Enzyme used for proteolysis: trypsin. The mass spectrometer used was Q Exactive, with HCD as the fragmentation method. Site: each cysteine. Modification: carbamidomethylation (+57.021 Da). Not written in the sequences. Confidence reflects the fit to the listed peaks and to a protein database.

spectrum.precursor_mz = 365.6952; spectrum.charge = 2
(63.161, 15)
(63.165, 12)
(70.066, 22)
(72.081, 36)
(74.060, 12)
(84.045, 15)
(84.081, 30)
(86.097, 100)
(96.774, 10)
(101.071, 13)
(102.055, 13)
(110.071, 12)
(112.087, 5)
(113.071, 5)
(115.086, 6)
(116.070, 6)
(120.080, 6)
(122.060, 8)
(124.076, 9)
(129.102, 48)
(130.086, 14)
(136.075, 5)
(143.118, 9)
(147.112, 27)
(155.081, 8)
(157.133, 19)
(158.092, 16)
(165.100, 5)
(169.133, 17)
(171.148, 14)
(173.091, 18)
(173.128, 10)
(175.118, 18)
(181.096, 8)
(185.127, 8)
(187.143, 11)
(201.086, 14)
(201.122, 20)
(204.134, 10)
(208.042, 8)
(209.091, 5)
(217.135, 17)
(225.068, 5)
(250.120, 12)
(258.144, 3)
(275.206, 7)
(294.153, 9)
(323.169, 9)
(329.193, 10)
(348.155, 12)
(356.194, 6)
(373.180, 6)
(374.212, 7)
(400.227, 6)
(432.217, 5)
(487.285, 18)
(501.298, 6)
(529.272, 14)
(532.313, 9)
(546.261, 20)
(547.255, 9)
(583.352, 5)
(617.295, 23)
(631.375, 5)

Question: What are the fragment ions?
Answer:
y(1): 175.118
y(3): 374.212
y(5): 546.261
y(6): 617.295
b(2): 185.127
y(1)-NH3: 158.092
a(2): 157.133
Imm-Q-NH3: 84.045
Imm-L/I: 86.097
Imm-Q: 101.071
Imm-R-NH3: 112.087

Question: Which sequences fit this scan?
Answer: LAGDQAR
Confidence: 85%
Next best: other, probability 15%

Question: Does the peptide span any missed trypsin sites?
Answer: There are none.

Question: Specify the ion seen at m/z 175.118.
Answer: m/z 175.118 represents y(1), namely the last residue (R), charge 1+.

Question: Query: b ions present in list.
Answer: b2.

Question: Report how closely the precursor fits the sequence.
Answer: The computed m/z is 365.6958; the error is therefore -1.5 ppm.